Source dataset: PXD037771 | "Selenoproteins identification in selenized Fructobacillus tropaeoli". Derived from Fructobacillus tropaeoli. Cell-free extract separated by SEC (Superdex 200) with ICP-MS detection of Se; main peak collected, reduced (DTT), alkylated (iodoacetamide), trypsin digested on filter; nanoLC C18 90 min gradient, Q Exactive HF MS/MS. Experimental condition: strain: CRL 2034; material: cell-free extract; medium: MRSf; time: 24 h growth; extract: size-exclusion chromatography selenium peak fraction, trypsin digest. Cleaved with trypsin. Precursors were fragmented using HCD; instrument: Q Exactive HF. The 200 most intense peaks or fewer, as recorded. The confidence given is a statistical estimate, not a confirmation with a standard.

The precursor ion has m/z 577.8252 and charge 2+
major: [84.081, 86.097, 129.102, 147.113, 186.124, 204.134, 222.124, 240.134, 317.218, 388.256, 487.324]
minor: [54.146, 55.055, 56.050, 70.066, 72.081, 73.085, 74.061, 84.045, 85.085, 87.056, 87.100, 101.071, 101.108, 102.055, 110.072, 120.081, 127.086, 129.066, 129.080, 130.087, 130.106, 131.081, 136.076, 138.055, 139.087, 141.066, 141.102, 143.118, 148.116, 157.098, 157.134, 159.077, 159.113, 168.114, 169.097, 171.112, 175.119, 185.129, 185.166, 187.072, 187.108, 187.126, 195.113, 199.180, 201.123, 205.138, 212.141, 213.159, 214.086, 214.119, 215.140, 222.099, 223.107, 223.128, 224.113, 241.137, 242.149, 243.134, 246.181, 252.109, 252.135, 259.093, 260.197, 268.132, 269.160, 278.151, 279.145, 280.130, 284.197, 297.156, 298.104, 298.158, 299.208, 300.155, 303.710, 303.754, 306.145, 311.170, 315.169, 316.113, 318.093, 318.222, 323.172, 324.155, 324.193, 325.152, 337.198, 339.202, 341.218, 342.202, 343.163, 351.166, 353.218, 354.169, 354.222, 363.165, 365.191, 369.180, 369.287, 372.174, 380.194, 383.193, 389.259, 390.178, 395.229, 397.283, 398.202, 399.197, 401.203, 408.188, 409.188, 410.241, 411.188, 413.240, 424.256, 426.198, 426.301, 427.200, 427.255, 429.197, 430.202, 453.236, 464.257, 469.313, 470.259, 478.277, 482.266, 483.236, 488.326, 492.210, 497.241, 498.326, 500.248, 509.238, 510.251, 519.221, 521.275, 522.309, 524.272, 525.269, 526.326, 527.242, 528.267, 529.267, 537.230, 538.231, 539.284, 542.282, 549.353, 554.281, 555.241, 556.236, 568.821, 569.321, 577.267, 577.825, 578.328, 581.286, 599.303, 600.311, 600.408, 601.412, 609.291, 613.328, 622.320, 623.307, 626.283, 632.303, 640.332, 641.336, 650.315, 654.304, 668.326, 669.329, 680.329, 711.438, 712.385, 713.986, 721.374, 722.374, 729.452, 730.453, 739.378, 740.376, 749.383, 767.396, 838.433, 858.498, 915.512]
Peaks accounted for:
- y1 +K, 147.113
- y2 +G, 204.134
- y3 +L, 317.218
- y4 +A, 388.256
- y5 +V, 487.324
- y6 +L, 600.408
- y7 +E, 729.452
- y8 +E, 858.498
- y9 +G, 915.512
- y10^2+ +K, 522.309
- b2 +(-17.03)-QK, 240.134
- b3 +G, 297.156
- b4 +E, 426.198
- b5 +E, 555.241
- b6 +L, 668.326
- b7 +V, 767.396
- b8 +A, 838.433
- y1-H2O, 129.102
- y1-NH3, 130.087
- y2-H2O, 186.124
- y2-NH3, 187.108
- y3-H2O, 299.208
- y7-H2O, 711.438
- b2-H2O, 222.124
- b2-NH3, 223.107
- b3-H2O, 279.145
- b3-NH3, 280.130
- b4-H2O, 408.188
- b5-H2O, 537.230
- b6-H2O, 650.315
- b7-H2O, 749.383
- a1, 84.045
- a2, 212.141
- a3, 269.160
- a4, 398.202
- a6, 640.332
- parent-H2O^2+, 568.821
- parent^2+, 577.825
- VA-CO internal, 143.118
- AL-CO internal, 157.134
- GE-CO internal, 159.077
- VA internal, 171.112
- AL internal, 185.129
- LV-CO internal, 185.166
- GE internal, 187.072
- LV internal, 213.159
- EL-CO internal, 215.140
- ALG internal, 242.149
- EL internal, 243.134
- EE internal, 259.093
- LVA internal, 284.197
- GEE-H2O internal, 298.104
- KGE internal, 315.169
- GEE internal, 316.113
- ELV-H2O internal, 324.193
- VALG internal, 341.218
- ELV internal, 342.202
- EEL internal, 372.174
- LVAL internal, 397.283
- ELVA internal, 413.240
- GEEL internal, 429.197
- imm V, 72.081
- imm K-NH3, 84.081
- imm L/I, 86.097
- imm Q, 101.071
- imm K, 101.108
- imm E, 102.055
- imm V 13C, 73.085
- imm K-NH3 13C, 85.085
- imm L/I 13C, 87.100
- y1-H2O 13C, 130.106
- y1 13C, 148.116
- y2-H2O 13C, 187.126
- y2 13C, 205.138
- b2-H2O 13C, 223.128
- b2-NH3 13C, 224.113
- b2 13C, 241.137
- b3 13C, 298.158
- y3 13C, 318.222
- y4 13C, 389.259
- b4-H2O 13C, 409.188
- b4 13C, 427.200
- GEEL internal 13C, 430.202
- y5 13C, 488.326
- b5-H2O 13C, 538.231
- parent-H2O^2+ 13C, 569.321
- parent^2+ 13C, 578.328
- y6 13C, 601.412
- a6 13C, 641.336
- b6 13C, 669.329
- y7 13C, 730.453
Peptide call: (-17.03)-QKGEELVALGK (99%)
Mods: cyclisation to pyroglutamate on the N-terminus
Elemental formula: C51H87N13O17
Monoisotopic mass: 1153.6343 Da
Precursor mass error: +1.3 ppm
Cleavages seen: 10 of 10
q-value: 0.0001
Protein's organism: Fructobacillus tropaeoli